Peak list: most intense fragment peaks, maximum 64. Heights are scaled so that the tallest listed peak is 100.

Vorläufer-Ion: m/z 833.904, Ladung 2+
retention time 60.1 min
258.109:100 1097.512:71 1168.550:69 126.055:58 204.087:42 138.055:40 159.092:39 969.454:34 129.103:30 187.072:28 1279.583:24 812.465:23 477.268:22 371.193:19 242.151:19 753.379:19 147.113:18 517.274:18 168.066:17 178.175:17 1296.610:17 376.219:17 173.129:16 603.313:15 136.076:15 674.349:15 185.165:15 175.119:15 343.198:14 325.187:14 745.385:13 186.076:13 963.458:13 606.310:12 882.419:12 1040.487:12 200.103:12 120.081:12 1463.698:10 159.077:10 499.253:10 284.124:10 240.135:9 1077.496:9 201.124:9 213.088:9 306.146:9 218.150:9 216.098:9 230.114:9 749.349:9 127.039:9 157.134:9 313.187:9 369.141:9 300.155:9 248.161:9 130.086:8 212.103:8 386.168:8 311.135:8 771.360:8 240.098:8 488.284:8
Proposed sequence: ADALQAGASQ[Deamidated]FETSAAK
Confidence in the match: 99%
PTMs: deamidation on Q10
Monoisotopic mass: 1665.7846 Da
Intensity explained: 56%
Cleavages seen: 14 of 16
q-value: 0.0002
Neutral mass: 1665.793 Da
Residues the ladder does not order: A1-D2, S14-A15
Peak annotations:
* 147.113 = y1
* 218.150 = y2
* 376.219 = y4
* 477.268 = y5
* 606.310 = y6
* 753.379 = y7
* 882.419 = y8
* 969.454 = y9
* 1040.487 = y10
* 1097.512 = y11
* 1168.550 = y12
* 1296.610 = y13
* 187.072 = b2
* 258.109 = b3
* 371.193 = b4
* 499.253 = b5
* 129.103 = y1-18
* 130.086 = y1-17
* 201.124 = y2-17
* 1279.583 = y13-17
* 1463.698 = y15-17
* 240.098 = b3-18
* 159.077 = a2
* 230.114 = a3
* 343.198 = a4
* 200.103 = int(QA)
* 216.098 = int(GAS)
* 242.151 = int(LQ)
* 300.155 = int(DAL)
* 313.187 = int(ALQ)
* 120.081 = imm F

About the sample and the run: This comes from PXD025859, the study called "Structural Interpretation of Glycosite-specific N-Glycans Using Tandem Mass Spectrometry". The sample: organism: Mus musculus; material: brain; treatment: hexosaminidase. Digestion: trypsin. These are HCD spectra acquired on Orbitrap Fusion Lumos.